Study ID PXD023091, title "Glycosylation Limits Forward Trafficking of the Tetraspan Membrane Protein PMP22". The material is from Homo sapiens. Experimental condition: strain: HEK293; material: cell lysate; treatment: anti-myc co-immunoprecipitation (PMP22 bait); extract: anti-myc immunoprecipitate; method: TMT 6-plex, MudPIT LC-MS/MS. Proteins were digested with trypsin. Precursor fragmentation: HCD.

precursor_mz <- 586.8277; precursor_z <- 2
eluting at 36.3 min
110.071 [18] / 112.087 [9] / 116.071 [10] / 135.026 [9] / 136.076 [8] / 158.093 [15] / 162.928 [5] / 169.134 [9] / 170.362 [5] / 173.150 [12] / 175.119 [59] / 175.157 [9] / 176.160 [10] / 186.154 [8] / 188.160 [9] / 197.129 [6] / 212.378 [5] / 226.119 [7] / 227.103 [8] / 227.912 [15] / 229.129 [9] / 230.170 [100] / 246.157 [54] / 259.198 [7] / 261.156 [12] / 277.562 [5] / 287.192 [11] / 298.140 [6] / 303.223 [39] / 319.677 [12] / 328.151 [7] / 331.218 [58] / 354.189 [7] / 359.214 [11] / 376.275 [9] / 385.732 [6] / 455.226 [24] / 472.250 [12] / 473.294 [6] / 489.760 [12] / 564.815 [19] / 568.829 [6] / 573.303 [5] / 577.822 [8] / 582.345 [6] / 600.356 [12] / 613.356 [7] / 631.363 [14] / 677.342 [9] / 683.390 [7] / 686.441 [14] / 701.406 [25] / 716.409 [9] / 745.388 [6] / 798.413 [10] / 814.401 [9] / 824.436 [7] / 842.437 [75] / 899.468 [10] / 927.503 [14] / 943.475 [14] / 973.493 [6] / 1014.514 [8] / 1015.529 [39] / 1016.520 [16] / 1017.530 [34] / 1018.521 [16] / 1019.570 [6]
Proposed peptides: {"[TMT6plex]-TPATTPEAR": "very strong"}
Mods: a TMT 6/10/11-plex tag on the N-terminus; Molecular formula: C47[13C]4H86N13[15N]O17; Calculated mass: 1171.6400 Da; Mass error: +0.7 ppm; Backbone bonds with an ion: 6 of 8; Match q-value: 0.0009; Residues whose order the peaks leave open: A3-T4, P6-E7
Fragment assignments:
Imm-R-NH3 112.087
y1-NH3 158.093
y1 175.119
internal PE 227.103
y2-NH3 229.129
intact tag 230.170
y2 246.157
internal PEA 298.140
a1 303.223
internal TPE 328.151
b1 331.218
y4-NH3 455.226
y4 472.250
y5 573.303
prec-H2O^2+ 577.822
b4-H2O 582.345
b4 600.356
b5-H2O 683.390
b5 701.406
y7 745.388
y8-H2O 824.436
y8 842.437
b7 927.503